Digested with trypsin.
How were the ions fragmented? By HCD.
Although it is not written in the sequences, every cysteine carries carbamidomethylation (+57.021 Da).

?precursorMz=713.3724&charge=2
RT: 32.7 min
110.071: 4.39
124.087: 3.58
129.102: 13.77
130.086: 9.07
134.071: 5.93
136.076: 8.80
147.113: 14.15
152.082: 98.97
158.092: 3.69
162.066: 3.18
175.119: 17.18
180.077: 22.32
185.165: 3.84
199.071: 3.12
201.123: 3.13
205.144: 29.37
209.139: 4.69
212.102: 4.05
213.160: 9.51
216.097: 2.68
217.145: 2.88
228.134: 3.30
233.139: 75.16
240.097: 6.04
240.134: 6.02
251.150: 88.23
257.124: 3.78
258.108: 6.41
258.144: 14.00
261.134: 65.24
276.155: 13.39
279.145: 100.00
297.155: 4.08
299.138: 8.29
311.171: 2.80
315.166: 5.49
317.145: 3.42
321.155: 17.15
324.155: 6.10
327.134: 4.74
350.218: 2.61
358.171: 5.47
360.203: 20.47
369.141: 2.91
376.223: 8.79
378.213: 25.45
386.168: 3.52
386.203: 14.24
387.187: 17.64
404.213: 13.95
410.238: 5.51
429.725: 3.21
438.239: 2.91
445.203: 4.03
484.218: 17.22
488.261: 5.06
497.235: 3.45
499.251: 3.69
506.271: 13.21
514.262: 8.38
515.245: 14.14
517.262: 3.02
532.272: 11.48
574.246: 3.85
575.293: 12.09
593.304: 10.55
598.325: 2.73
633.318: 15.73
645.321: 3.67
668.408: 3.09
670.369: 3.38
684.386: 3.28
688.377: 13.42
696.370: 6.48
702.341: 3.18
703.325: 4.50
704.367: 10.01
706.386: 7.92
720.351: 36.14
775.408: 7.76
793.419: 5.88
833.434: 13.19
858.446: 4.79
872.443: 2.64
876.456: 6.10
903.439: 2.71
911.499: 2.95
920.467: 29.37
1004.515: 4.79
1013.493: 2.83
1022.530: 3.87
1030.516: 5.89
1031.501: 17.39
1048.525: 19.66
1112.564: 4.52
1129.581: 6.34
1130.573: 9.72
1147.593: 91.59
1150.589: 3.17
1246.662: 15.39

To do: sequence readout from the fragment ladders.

Converting the precursor at m/z 713.3724 (2+) to neutral mass gives 1424.730 Da.

y series, read from the C-terminus, starting from water plus a proton (19.018):
y1 147.113: +128.095 = K
y2 276.155: +129.042 = E
y3 404.213: +128.058 = Q
y4 532.272: +128.059 = Q
y5 633.318: +101.046 = T
y6 720.351: +87.033 = S
y7 833.434: +113.083 = L/I
y8 920.467: +87.033 = S
y9 1048.525: +128.058 = Q
y10 1147.593: +99.068 = V
y11 1246.662: +99.069 = V
The whole peptide (MH+) lies 179.08 above the last y ion, matching H with the terminal +42.01

b series from the N-terminal end, starting value H+ (1.007):
b1 180.077: +179.070 = H with the terminal +42.01
b2 279.145: +99.068 = V
b3 378.213: +99.068 = V
b4 506.271: +128.058 = Q
b5 593.304: +87.033 = S
b6 706.386: +113.082 = L/I
b7 793.419: +87.033 = S
b9 1022.530: +229.111 = perhaps Q + T (order unknown)
b10 1150.589: +128.059 = Q
The gap from the last b ion to the whole peptide (MH+, less water) is 257.14, which corresponds to perhaps E + K, or R + T (order unknown)

Matched to [Acetyl]-HVVQSISTQQEK, 1424.726 Da calc. The masses do not tell L from I, so that choice is not read from the ladders.

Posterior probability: 0.99
What each peak is: {"147.11": "y1+", "276.16": "y2+", "404.21": "y3+", "532.27": "y4+", "633.32": "y5+", "720.35": "y6+", "833.43": "y7+", "920.47": "y8+", "1048.53": "y9+", "1147.59": "y10+", "1246.66": "y11+", "180.08": "b1+", "279.15": "b2+", "378.21": "b3+", "506.27": "b4+", "593.30": "b5+", "706.39": "b6+", "793.42": "b7+", "1022.53": "b9+", "1150.59": "b10+", "129.10": "y1-H2O+", "130.09": "y1-NH3+", "258.14": "y2-H2O+", "386.20": "y3-H2O+", "387.19": "y3-NH3+", "514.26": "y4-H2O+", "515.25": "y4-NH3+", "702.34": "y6-H2O+", "703.33": "y6-NH3+", "903.44": "y8-NH3+", "1030.52": "y9-H2O+", "1031.50": "y9-NH3+", "1129.58": "y10-H2O+", "1130.57": "y10-NH3+", "261.13": "b2-H2O+", "360.20": "b3-H2O+", "488.26": "b4-H2O+", "575.29": "b5-H2O+", "688.38": "b6-H2O+", "775.41": "b7-H2O+", "876.46": "b8-H2O+", "1004.52": "b9-H2O+", "152.08": "a1+", "251.15": "a2+", "350.22": "a3+", "704.37": "precursor-H2O++", "201.12": "int(SI)", "216.10": "int(QS)", "228.13": "int(VQ)", "240.10": "int(QE-H2O)", "257.12": "int(QQ)", "258.11": "int(QE)", "297.16": "int(VQS-H2O)", "315.17": "int(VQS)", "317.15": "int(STQ)", "358.17": "int(TQQ)", "386.17": "int(QQE)", "445.20": "int(STQQ)", "110.07": "imm H"}